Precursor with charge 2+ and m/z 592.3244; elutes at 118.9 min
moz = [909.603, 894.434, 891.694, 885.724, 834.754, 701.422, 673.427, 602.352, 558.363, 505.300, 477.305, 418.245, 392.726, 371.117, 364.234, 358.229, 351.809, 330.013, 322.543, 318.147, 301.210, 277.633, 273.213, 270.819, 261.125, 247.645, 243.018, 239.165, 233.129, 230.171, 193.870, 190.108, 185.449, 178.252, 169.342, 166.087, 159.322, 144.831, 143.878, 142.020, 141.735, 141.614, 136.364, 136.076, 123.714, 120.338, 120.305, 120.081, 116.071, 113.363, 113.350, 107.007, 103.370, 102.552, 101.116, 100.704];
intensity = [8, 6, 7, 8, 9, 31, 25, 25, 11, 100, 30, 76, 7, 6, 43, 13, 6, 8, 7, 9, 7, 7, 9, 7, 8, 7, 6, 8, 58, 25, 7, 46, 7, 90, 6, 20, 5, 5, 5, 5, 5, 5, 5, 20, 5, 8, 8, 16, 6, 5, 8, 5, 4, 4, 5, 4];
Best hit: [+229.1629]-AGFPVPYGF
Chance of being right: 0.98
Error: +5.6 ppm | Share of listed intensity explained: 37% | Cleavages seen: 6 of 8 | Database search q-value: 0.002 | From protein: Pyruvate phosphate dikinase PEP/pyruvate-binding (Dhaf_1117, B8FZV3) | Protein positions: 33-41 | Organism: Desulfitobacterium hafniense | Measured neutral mass: 1182.634 Da | Specificity: one end was not made by the enzyme | Order not fixed by the main ion series: P6-G8
Annotated peaks: imm F = 120.081 | imm Y = 136.076 | y1 = 166.087 | whole tag = 230.171 | a1 = 273.213 | b1 = 301.210 | internal PYG = 318.147 | b2 = 358.229 | a3 = 477.305 | b3 = 505.300 | b4 = 602.352 | a5 = 673.427 | b5 = 701.422

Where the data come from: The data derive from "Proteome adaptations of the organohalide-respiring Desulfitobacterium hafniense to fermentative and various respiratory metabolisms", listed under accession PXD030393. The analysed material came from Desulfitobacterium hafniense DCB-2. Experimental condition: strain: DCB-2; material: cells; extract: OFF-Gel peptide fraction; fraction: 06. Digested with trypsin. Acquisition: HCD on Orbitrap Fusion Lumos.